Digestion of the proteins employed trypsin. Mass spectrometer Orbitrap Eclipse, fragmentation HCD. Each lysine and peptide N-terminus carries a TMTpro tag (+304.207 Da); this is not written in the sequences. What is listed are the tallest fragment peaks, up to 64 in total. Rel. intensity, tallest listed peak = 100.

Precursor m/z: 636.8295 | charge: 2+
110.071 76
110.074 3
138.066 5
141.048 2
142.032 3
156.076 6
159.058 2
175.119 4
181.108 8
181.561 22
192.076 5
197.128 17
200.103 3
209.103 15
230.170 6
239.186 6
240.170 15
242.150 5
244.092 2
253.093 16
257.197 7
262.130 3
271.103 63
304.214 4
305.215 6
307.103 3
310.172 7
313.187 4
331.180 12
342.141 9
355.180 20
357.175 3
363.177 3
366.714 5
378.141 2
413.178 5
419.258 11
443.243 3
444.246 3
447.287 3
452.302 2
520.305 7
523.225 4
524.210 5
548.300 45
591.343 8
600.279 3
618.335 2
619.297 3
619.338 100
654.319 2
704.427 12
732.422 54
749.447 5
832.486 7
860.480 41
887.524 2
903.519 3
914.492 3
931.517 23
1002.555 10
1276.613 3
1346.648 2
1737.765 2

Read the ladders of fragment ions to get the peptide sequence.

For the precursor at m/z 636.8295 in charge state 2+, the neutral mass is 1271.644 Da.

With water plus a proton (19.018) as the starting point, the y ladder from the C-terminus reads:
y2 271.103: +252.085 = possibly D + H (order not shown)
y3 342.141: +71.038 = A
y4 413.178: +71.037 = A
y6 654.319: +241.141 = possibly L/I + Q (order not shown)
From the final y ion to the whole peptide (MH+): 618.33 = possibly Q + W, after taking off the terminal +304.21 (order not shown)

b ladder, read from the N-terminal end, beginning with a proton (1.007):
b1 419.258: +418.251 = N with the terminal +304.21
b2 548.300: +129.042 = E
b3 619.338: +71.038 = A
b4 732.422: +113.084 = L/I
b5 860.480: +128.058 = Q
b6 931.517: +71.037 = A
b7 1002.555: +71.038 = A
From the last b ion up to MH+ less water: 252.09 = possibly D + H (order not shown)

That gives NEALQAA{252.085}; these steps do not settle the rest. Any L could be I.

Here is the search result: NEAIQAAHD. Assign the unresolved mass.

- HD: calculated 252.086, observed 252.085
Calculated mass 1271.643 Da; observed 1271.644 Da.

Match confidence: 99%
Peak annotations:
m/z 619.338: b3
m/z 110.071: imm H
m/z 271.103: y2
m/z 732.422: b4
m/z 548.300: b2
m/z 860.480: b5
m/z 931.517: b6
m/z 253.093: y2-18
m/z 209.103: internal-AH
m/z 704.427: a4
m/z 419.258: b1
m/z 1002.555: b7
m/z 342.141: y3
m/z 591.343: a3
m/z 181.108: internal-AH-28
m/z 832.486: a5
m/z 520.305: a2
m/z 305.215: cleaved tag
m/z 242.150: internal-IQ
m/z 413.178: y4
m/z 524.210: y5-17
m/z 523.225: y5-18
m/z 313.187: internal-AIQ
m/z 914.492: b6-17
m/z 903.519: a6
m/z 200.103: internal-QA
m/z 654.319: y6